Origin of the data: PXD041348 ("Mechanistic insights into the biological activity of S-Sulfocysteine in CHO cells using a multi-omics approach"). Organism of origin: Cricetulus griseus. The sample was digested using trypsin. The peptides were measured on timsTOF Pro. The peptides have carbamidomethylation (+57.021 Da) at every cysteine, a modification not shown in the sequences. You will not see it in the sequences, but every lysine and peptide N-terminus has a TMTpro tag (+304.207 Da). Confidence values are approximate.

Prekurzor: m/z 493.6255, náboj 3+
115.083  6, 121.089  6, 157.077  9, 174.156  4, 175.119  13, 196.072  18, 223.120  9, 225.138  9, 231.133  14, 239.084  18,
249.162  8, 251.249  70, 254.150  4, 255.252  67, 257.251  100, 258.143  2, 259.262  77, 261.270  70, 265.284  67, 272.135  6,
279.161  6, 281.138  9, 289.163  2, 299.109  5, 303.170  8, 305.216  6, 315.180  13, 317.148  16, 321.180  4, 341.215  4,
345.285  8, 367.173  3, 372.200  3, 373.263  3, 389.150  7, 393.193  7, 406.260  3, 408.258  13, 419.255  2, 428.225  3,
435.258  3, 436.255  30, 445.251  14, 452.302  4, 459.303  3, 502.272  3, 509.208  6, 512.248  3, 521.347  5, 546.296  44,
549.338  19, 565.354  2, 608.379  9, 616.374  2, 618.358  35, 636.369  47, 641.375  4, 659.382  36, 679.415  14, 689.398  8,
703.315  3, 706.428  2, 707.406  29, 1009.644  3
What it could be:
1) MLSAILTGVNR (firm)
Modified residues: only the fixed ones
Monoisotopic mass: 1477.8611 Da
Precursor mass error: -4.4 ppm
Bond coverage: 9 of 10
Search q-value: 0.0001
Protein match: CCAAT/enhancer-binding protein zeta (Cebpz, G3HX93)
Organism: Cricetulus griseus
Residues the ladder does not order: G8-V9
Assigned peaks:
y1: 175.12
y2: 289.16
y4: 445.25
y5: 546.30
y6: 659.38
b1: 436.26
b2: 549.34
b3: 636.37
b4: 707.41
y2-NH3: 272.14
y4-NH3: 428.23
y6-H2O: 641.38
b3-H2O: 618.36
b4-H2O: 689.40
a1: 408.26
a2: 521.35
a3: 608.38
a4: 679.42
TGV internal: 258.14
tag ion: 305.22